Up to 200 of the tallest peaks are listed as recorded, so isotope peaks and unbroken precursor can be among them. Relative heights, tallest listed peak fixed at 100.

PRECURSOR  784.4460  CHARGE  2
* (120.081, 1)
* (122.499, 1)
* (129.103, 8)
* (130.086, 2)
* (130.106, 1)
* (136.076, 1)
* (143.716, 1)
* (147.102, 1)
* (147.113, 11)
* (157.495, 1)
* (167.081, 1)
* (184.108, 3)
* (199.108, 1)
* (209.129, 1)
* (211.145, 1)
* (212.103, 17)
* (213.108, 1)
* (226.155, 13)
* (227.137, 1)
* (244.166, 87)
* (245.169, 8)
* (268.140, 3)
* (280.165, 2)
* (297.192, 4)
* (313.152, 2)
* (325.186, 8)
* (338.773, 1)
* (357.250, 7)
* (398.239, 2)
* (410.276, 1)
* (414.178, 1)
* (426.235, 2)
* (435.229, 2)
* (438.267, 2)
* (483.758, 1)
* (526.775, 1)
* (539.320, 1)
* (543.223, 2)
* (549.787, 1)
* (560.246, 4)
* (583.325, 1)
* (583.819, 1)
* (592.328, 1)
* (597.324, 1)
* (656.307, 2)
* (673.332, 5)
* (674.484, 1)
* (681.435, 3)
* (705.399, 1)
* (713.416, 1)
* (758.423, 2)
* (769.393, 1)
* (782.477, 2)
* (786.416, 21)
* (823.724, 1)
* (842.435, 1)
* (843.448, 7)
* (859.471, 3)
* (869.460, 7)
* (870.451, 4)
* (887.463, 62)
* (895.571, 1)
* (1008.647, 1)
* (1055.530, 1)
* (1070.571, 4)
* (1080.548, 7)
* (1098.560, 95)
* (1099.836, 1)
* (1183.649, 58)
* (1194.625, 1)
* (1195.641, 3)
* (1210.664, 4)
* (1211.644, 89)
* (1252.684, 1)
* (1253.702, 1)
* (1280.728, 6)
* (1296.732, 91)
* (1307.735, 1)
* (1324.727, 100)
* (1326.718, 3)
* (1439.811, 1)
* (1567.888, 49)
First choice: [-17.0265]-QRYELLTPNIIPK
Reliability: confident, 99%
Modifications: cyclisation to pyroglutamate on the N-terminus
Molecular formula: C73H118N18O20
Intensity explained: 94%
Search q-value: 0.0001
Precursor neutral mass: 1566.877 Da
Order not shown by the fragments: Q1-R2, Y3-E4, P8-N9
Fragment annotation: 129.103 y1-H2O | 130.086 y1-NH3 | 130.106 y1-H2O M+1 | 136.076 Imm-Y | 147.113 y1 | 184.108 PN-CO internal | 199.108 TP internal | 211.145 IP internal | 212.103 PN internal | 213.108 PN internal M+1 | 226.155 y2-H2O | 227.137 y2-NH3 | 244.166 y2 | 245.169 y2 M+1 | 268.140 b2 | 313.152 TPN internal | 325.186 PNI internal | 357.250 y3 | 414.178 b3-NH3 | 426.235 LTPN internal | 435.229 b7-H2O^2 | 483.758 b8-H2O^2 | 543.223 b4-NH3 | 549.787 b9^2 | 560.246 b4 | 597.324 b10-H2O^2 | 656.307 b5-NH3 | 673.332 b5 | 681.435 y6 | 758.423 a6 | 769.393 b6-NH3 | 782.477 y7 | 786.416 b6 | 859.471 a7 | 869.460 b7-H2O | 887.463 b7 | 895.571 y8 | 1008.647 y9 | 1070.571 a9 | 1080.548 b9-H2O | 1098.560 b9 | 1183.649 a10 | 1194.625 b10-NH3 | 1211.644 b10 | 1296.732 a11 | 1324.727 b11 | 1567.888 parent

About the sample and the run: Organisms in this study: Spodoptera frugiperda and Trichoplusia ni. Sample details: strain: High Five; material: cells; extract: tryptic peptides, high pH reversed-phase prefractionated; method: MaxQuant Andromeda peak list, HCD FTMS. The peptides come from proteins digested with trypsin. Peaks come from MaxQuant's processed lists, in which most multiply charged fragments are given as 1+.